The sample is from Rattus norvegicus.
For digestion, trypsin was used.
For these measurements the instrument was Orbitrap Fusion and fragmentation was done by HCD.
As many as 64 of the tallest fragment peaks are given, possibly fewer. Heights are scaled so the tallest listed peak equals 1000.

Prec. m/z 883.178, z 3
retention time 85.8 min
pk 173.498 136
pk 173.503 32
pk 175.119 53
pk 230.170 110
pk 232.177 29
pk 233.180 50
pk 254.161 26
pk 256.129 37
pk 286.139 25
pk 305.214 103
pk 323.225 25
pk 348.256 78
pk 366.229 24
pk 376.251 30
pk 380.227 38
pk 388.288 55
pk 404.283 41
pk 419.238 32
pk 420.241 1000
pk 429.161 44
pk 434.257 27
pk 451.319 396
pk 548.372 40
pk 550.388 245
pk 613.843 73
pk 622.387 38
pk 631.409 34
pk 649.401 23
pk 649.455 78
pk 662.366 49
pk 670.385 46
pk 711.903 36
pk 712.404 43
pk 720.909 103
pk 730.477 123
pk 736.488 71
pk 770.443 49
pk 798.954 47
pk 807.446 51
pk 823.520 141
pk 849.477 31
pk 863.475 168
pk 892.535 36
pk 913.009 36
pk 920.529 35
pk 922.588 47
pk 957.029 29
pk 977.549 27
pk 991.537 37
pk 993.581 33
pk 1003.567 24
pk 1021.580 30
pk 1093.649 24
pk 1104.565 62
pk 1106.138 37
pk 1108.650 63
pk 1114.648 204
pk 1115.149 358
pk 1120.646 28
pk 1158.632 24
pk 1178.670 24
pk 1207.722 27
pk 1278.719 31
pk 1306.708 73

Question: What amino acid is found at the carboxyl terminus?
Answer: K = lysine.

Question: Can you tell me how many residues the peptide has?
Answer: Residue count: 19.

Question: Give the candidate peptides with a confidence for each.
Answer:
#1 [+304.2071]-DPRPQSLQLTVGEVSSVVK[+304.2071]: firm

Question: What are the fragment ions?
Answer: 254.16 = internal PR, 286.14 = internal VGE, 305.21 = whole tag, 420.24 = b1, 451.32 = y1, 550.39 = y2, 613.84 = b8++, 649.46 = y3, 670.39 = b9++, 711.90 = b10-H2O++, 712.40 = b10-H2O++ M+1, 720.91 = b10++, 736.49 = y4, 770.44 = b4, 798.95 = b12++, 823.52 = y5, 863.48 = b13++, 913.01 = b14++, 922.59 = y6, 991.54 = b16-NH3++, 1106.14 = y18-NH3++, 1108.65 = y8, 1114.65 = y18++, 1115.15 = y18++ M+1, 1207.72 = y9

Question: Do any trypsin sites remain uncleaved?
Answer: Zero.